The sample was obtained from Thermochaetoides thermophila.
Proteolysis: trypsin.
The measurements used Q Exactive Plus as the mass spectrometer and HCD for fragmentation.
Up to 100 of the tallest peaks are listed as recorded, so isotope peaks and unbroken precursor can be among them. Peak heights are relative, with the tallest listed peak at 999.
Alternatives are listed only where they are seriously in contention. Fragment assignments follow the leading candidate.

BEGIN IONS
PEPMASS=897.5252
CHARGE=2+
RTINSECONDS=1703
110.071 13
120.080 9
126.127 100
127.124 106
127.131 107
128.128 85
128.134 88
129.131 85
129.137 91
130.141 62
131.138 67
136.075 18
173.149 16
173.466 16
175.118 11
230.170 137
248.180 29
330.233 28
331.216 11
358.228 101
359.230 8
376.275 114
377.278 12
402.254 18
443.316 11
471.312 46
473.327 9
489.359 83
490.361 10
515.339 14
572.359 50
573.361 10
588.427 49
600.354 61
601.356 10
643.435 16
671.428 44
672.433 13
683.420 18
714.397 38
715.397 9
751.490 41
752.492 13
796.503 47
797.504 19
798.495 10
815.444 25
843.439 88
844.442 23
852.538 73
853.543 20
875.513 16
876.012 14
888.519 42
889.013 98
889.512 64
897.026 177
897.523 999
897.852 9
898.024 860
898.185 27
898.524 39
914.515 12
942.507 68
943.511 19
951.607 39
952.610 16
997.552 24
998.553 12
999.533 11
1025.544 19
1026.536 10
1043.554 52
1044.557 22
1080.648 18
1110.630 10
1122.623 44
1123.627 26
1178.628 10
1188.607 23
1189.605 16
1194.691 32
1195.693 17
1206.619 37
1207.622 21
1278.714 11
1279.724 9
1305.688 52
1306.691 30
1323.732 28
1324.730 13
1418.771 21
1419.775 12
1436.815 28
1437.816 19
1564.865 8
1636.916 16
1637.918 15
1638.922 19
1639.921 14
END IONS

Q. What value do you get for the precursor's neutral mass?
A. 1793.036 Da; that is (m/z − 1.00728) times 2.

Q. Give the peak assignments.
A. {"126.127": "tag reporter", "127.124": "tag reporter", "127.131": "tag reporter", "128.128": "tag reporter", "128.134": "tag reporter", "129.131": "tag reporter", "129.137": "tag reporter", "130.141": "tag reporter", "131.138": "tag reporter", "136.075": "imm Y", "230.170": "intact tag", "330.233": "a1", "358.228": "b1", "359.230": "b1 M+1", "376.275": "y1", "377.278": "y1 M+1", "443.316": "a2", "471.312": "b2", "489.359": "y2", "490.361": "y2 M+1", "572.359": "a3", "573.361": "a3 M+1", "588.427": "y3", "600.354": "b3", "601.356": "b3 M+1", "714.397": "b4", "715.397": "b4 M+1", "751.490": "y4", "752.492": "y4 M+1", "815.444": "a5", "843.439": "b5", "844.442": "b5 M+1", "852.538": "y5", "853.543": "y5 M+1", "888.519": "precursor-H2O++", "889.013": "precursor-NH3++", "889.512": "precursor-NH3++ M+1", "897.523": "precursor++", "898.024": "precursor++ M+1", "898.524": "precursor++ M+2", "914.515": "a6", "942.507": "b6", "943.511": "b6 M+1", "951.607": "y6", "952.610": "y6 M+1", "1025.544": "b7-H2O", "1043.554": "b7", "1044.557": "b7 M+1", "1080.648": "y7", "1178.628": "a8", "1188.607": "b8-H2O", "1189.605": "b8-H2O M+1", "1194.691": "y8", "1195.693": "y8 M+1", "1206.619": "b8", "1207.622": "b8 M+1", "1305.688": "b9", "1306.691": "b9 M+1", "1323.732": "y9", "1324.730": "y9 M+1", "1418.771": "b10", "1419.775": "b10 M+1", "1436.815": "y10", "1437.816": "y10 M+1"}

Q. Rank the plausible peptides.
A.
- (tmt)-QLENEVTYVLK(tmt) [very strong, 99%]

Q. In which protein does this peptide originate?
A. Putative SCP160 protein (CTHT_0044100, G0S906, Chaetomium thermophilum), residues 763 to 773.

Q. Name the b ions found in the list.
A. b1, b2, b3, b4, b5, b6, b7, b8, b9 and b10.

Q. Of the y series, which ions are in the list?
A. y1, y2, y3, y4, y5, y6, y7, y8, y9 and y10.